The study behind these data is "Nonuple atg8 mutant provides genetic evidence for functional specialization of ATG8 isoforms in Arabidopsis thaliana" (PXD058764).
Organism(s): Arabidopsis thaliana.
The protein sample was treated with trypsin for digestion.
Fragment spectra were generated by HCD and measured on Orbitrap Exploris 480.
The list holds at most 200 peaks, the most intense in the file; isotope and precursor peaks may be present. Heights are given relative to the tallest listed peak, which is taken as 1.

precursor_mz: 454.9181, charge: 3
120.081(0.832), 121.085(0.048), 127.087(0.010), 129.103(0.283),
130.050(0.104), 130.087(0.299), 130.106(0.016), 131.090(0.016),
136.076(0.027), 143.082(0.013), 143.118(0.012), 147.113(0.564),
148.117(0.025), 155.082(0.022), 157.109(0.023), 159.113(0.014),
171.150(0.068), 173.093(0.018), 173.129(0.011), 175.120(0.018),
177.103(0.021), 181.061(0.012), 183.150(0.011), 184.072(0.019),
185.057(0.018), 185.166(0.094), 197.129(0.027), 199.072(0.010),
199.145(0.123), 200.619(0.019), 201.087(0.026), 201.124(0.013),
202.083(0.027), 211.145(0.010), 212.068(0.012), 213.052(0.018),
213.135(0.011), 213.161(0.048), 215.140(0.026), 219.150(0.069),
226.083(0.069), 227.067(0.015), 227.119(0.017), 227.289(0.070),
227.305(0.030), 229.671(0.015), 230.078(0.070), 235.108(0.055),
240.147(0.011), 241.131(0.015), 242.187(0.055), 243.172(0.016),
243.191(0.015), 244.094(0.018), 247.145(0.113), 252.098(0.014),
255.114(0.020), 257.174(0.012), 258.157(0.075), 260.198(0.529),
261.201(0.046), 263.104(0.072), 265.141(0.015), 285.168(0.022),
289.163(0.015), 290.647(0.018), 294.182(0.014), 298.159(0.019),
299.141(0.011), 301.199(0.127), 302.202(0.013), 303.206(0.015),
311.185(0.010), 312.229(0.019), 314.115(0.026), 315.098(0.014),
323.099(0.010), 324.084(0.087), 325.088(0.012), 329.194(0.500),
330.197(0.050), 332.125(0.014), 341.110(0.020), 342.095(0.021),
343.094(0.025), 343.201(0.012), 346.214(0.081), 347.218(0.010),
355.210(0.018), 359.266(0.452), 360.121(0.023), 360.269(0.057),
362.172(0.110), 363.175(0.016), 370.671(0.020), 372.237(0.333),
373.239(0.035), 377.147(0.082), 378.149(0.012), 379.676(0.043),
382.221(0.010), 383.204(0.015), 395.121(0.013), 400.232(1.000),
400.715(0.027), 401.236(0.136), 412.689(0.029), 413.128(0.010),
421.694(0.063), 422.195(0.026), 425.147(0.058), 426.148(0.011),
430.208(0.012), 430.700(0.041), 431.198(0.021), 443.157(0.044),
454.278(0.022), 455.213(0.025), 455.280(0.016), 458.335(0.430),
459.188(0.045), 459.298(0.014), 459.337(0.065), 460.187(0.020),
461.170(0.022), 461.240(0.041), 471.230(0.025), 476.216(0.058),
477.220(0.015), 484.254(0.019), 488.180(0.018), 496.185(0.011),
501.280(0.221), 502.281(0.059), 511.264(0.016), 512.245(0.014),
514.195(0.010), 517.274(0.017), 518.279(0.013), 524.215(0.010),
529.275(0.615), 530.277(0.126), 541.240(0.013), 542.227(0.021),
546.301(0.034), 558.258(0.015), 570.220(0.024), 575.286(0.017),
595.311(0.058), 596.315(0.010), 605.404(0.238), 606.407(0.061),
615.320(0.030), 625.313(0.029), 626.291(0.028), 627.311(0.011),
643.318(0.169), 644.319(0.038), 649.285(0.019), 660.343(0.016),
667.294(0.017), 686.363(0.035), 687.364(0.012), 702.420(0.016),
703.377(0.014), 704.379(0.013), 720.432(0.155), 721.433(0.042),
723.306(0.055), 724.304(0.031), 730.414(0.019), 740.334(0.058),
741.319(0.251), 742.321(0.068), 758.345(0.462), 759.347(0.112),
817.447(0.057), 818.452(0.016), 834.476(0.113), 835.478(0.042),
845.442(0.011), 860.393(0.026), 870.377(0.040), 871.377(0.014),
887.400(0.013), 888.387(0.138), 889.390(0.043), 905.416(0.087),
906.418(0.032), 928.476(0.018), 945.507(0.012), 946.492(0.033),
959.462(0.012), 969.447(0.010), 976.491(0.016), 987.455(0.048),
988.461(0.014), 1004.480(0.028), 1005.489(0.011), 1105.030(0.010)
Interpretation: RTAAENDFVVLK
Reliability: 99%
Modified residues: none
Molecular formula: C60H99N17O19
Precursor error: +1.6 ppm
Bonds covered: 10 of 11
Stretches of unproven order: R1-T2
Peaks accounted for:
m/z 120.08: immonium F
m/z 121.09: immonium F isotope
m/z 129.10: y1-H2O
m/z 130.09: y1-NH3
m/z 130.11: y1-H2O isotope
m/z 131.09: y1-NH3 isotope
m/z 143.08: int. AA
m/z 147.11: y1
m/z 148.12: y1 isotope
m/z 155.08: int. TA-H2O
m/z 171.15: int. VV-CO
m/z 173.09: int. TA
m/z 185.17: int. VL-CO
m/z 199.15: int. VV
m/z 200.62: b4++
m/z 201.09: int. AE
m/z 202.08: int. ND-CO
m/z 213.16: int. VL
m/z 219.15: int. FV-CO
m/z 226.08: int. EN-H2O
m/z 229.67: y4++
m/z 230.08: int. ND
m/z 235.11: int. DF-CO
m/z 240.15: b2-H2O
m/z 241.13: b2-NH3
m/z 242.19: y2-H2O
m/z 243.17: y2-NH3
m/z 243.19: y2-H2O isotope
m/z 244.09: int. EN
m/z 247.15: int. FV
m/z 258.16: b2
m/z 260.20: y2
m/z 261.20: y2 isotope
m/z 263.10: int. DF
m/z 265.14: b5++
m/z 301.20: a3
m/z 302.20: a3 isotope
m/z 303.21: y5++
m/z 311.19: b3-H2O
m/z 312.23: int. VVL
m/z 329.19: b3
m/z 330.20: b3 isotope
m/z 346.21: int. FVV
m/z 347.22: int. FVV isotope
m/z 359.27: y3
m/z 360.27: y3 isotope
m/z 362.17: int. DFV
m/z 363.18: int. DFV isotope
m/z 370.67: b7-H2O++
m/z 372.24: a4
m/z 373.24: a4 isotope
m/z 377.15: int. NDF
m/z 378.15: int. NDF isotope
m/z 379.68: b7++
m/z 382.22: b4-H2O
m/z 383.20: b4-NH3
m/z 400.23: b4
m/z 401.24: b4 isotope
m/z 458.34: y4
m/z 459.30: int. FVVL
m/z 459.34: y4 isotope
m/z 461.24: int. DFVV
m/z 476.22: int. NDFV
m/z 477.22: int. NDFV isotope
m/z 501.28: a5
m/z 502.28: a5 isotope
m/z 511.26: b5-H2O
m/z 512.25: b5-NH3
m/z 529.28: b5
m/z 530.28: b5 isotope
m/z 595.31: y11-NH3++
m/z 605.40: y5
m/z 606.41: y5 isotope
m/z 615.32: a6
m/z 625.31: b6-H2O
m/z 626.29: b6-NH3
m/z 643.32: b6
m/z 644.32: b6 isotope
m/z 702.42: y6-H2O
m/z 720.43: y6
m/z 721.43: y6 isotope
m/z 740.33: b7-H2O
m/z 741.32: b7-NH3
m/z 742.32: b7-NH3 isotope
m/z 758.35: b7
m/z 759.35: b7 isotope
m/z 817.45: y7-NH3
m/z 818.45: y7-NH3 isotope
m/z 834.48: y7
m/z 835.48: y7 isotope
m/z 887.40: b8-H2O
m/z 888.39: b8-NH3
m/z 889.39: b8-NH3 isotope
m/z 905.42: b8
m/z 906.42: b8 isotope
m/z 945.51: y8-H2O
m/z 946.49: y8-NH3
m/z 976.49: a9
m/z 987.46: b9-NH3
m/z 988.46: b9-NH3 isotope
m/z 1004.48: b9
m/z 1005.49: b9 isotope